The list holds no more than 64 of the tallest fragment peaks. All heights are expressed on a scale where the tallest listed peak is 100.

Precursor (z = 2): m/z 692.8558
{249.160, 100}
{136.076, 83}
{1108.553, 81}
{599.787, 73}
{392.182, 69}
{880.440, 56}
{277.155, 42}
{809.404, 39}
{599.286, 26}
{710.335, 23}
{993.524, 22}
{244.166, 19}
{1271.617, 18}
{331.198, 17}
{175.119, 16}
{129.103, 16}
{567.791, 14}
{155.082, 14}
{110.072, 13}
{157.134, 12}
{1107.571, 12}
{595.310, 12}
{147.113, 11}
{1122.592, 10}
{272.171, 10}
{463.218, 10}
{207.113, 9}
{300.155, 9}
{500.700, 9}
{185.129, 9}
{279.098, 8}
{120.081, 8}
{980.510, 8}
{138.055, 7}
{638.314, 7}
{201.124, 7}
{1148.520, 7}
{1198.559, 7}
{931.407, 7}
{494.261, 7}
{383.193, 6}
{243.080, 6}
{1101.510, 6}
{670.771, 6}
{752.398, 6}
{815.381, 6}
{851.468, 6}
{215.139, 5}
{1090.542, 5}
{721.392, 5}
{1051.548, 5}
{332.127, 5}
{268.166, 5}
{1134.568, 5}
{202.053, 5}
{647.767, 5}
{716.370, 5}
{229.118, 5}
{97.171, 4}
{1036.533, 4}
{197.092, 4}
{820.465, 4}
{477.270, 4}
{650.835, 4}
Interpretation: IYDLAVDTYSPK - 99%
PTMs: none | Calculated monoisotopic mass: 1383.6922 Da | Precursor mass error: +3.5 ppm | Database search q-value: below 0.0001 | Source protein: Protein purity of essence (poe, Q9VLT5) | Order not shown by the fragments: none
Ion assignments:
{249.160, 100} <a2>
{136.076, 83} <Y immonium>
{1108.553, 81} <y10>
{599.787, 73} <?>
{392.182, 69} <b3>
{880.440, 56} <y8>
{277.155, 42} <b2>
{809.404, 39} <y7>
{599.286, 26} <?>
{710.335, 23} <y6>
{993.524, 22} <y9>
{244.166, 19} <y2>
{1271.617, 18} <y11>
{331.198, 17} <y3>
{175.119, 16} <?>
{129.103, 16} <y1-H2O>
{567.791, 14} <?>
{155.082, 14} <?>
{110.072, 13} <?>
{157.134, 12} <int LA-CO>
{1107.571, 12} <?>
{595.310, 12} <y5>
{147.113, 11} <y1>
{1122.592, 10} <?>
{272.171, 10} <?>
{463.218, 10} <int YDLA>
{207.113, 9} <?>
{300.155, 9} <int DLA>
{500.700, 9} <?>
{185.129, 9} <int LA>
{279.098, 8} <int YD>
{120.081, 8} <?>
{980.510, 8} <?>
{138.055, 7} <?>
{638.314, 7} <?>
{201.124, 7} <int DL-CO>
{1148.520, 7} <?>
{1198.559, 7} <?>
{931.407, 7} <?>
{494.261, 7} <y4>
{383.193, 6} <?>
{243.080, 6} <?>
{1101.510, 6} <?>
{670.771, 6} <?>
{752.398, 6} <?>
{815.381, 6} <?>
{851.468, 6} <?>
{215.139, 5} <?>
{1090.542, 5} <y10-H2O>
{721.392, 5} <?>
{1051.548, 5} <?>
{332.127, 5} <?>
{268.166, 5} <?>
{1134.568, 5} <?>
{202.053, 5} <?>
{647.767, 5} <?>
{716.370, 5} <?>
{229.118, 5} <int DL>
{97.171, 4} <?>
{1036.533, 4} <?>
{197.092, 4} <?>
{820.465, 4} <?>
{477.270, 4} <?>
{650.835, 4} <?>

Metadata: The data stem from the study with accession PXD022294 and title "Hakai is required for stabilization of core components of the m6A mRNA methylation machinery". Taxonomy: Drosophila melanogaster. The sample: strain: S2R+; material: cells; genotype: control knockdown (lacZ dsRNA). Enzyme used for proteolysis: trypsin. Instrument: Q Exactive Plus, HCD.